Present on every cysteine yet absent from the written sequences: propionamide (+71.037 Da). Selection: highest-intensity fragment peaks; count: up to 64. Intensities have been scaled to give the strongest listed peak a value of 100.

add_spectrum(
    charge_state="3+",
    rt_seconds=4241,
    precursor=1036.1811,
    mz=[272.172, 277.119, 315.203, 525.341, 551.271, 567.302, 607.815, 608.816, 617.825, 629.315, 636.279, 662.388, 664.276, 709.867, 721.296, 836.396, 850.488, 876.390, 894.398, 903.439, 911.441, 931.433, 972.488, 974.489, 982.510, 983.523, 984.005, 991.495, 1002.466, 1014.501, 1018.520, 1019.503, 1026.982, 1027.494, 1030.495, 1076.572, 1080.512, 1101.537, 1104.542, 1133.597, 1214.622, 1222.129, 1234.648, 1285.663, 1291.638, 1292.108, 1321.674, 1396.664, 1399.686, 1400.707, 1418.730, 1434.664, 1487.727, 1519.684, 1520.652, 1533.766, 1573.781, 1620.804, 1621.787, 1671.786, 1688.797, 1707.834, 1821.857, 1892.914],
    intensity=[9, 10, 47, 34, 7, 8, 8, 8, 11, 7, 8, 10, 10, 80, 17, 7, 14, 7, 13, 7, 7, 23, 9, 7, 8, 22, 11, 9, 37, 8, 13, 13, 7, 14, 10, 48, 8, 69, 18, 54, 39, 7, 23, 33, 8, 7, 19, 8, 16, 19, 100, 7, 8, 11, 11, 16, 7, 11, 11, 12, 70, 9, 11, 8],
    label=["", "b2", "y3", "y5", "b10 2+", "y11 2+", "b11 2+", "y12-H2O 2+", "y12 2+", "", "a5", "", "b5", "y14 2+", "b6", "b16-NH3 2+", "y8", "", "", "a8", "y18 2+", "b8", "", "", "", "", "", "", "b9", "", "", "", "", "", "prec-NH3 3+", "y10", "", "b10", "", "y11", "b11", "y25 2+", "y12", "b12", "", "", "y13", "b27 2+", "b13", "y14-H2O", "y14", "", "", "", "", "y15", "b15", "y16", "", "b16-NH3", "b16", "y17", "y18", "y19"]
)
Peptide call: FEYSHGPIAVLANSSDPSTGPESTHPLPAK, probability 0.99
Mods: none
Formula: C138H208N36O46
Precursor mass error: +5.5 ppm
Bonds covered: 19 of 29
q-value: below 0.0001
Taxon: Homo sapiens
Precursor neutral mass: 3105.521 Da
Order taken from the database: F1-E2, Y3-H5, P7-I8, P21-E22, S23-H25, P26-L27, P28-K30

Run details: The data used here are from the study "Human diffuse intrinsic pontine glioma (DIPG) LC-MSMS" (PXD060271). The sample material stems from Homo sapiens. Digestion: trypsin. These are HCD spectra acquired on Q Exactive HF.